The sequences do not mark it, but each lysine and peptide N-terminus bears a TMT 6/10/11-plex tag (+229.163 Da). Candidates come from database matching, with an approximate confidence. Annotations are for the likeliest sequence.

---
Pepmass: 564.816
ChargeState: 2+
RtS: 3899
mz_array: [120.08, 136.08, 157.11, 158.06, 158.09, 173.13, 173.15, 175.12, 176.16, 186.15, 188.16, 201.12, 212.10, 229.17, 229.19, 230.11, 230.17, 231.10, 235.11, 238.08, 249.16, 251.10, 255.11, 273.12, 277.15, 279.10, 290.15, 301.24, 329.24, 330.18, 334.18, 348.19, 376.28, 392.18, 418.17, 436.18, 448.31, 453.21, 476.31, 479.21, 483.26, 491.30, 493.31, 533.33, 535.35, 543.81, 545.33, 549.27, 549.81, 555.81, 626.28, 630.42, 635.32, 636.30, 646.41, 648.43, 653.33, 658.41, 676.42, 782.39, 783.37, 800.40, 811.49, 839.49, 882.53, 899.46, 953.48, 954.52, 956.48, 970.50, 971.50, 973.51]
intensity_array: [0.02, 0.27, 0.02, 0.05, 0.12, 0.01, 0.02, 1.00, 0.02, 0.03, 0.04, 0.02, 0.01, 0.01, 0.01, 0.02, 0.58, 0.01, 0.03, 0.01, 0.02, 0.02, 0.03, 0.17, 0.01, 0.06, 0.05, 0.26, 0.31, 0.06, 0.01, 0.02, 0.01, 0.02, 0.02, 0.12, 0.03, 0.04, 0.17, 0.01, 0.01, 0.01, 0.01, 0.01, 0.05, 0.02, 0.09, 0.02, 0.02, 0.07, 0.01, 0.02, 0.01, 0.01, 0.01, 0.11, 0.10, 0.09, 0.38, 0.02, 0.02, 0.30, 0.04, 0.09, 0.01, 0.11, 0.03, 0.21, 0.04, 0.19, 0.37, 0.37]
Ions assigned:
175.12  y1 +R
290.15  y2 +D
453.21  y3 +Y
653.33  y5 +SL
800.40  y6 +F
329.24  b1 +V
476.31  b2 +F
676.42  b4 +SL
839.49  b5 +Y
954.52  b6 +D
157.11  y1-H2O
158.09  y1-NH3
273.12  y2-NH3
436.18  y3-NH3
549.27  y4-NH3
635.32  y5-H2O
636.30  y5-NH3
782.39  y6-H2O
783.37  y6-NH3
545.33  b3-H2O
658.41  b4-H2O
301.24  a1
448.31  a2
535.35  a3
648.43  a4
811.49  a5
555.81  p-H2O(2+)
173.13  internal-SL-CO
201.12  internal-SL
235.11  internal-FS
249.16  internal-LY-CO
251.10  internal-YD-CO
277.15  internal-LY
279.10  internal-YD
330.18  internal-FSL-H2O
348.19  internal-FSL
392.18  internal-LYD
479.21  internal-SLYD
120.08  Imm-F
136.08  Imm-Y
230.17  whole tag
Peptide: VFSLYDR
Estimated confidence: almost certain
PTMs: only the fixed ones
Formula: C50[13C]4H82N11[15N]O14
Intensity explained: 77%
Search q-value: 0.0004
Species: Drosophila melanogaster

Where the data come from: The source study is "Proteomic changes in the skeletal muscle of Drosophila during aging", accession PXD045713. Organism of origin: Drosophila melanogaster. Sample details: run type: fraction series; strain: w1118; material: thorax (skeletal muscle), male; mixed conditions: age 1 week and 8 weeks; fraction: 6. Digestion was done with trypsin. For these measurements the instrument was Orbitrap Fusion and fragmentation was done by HCD.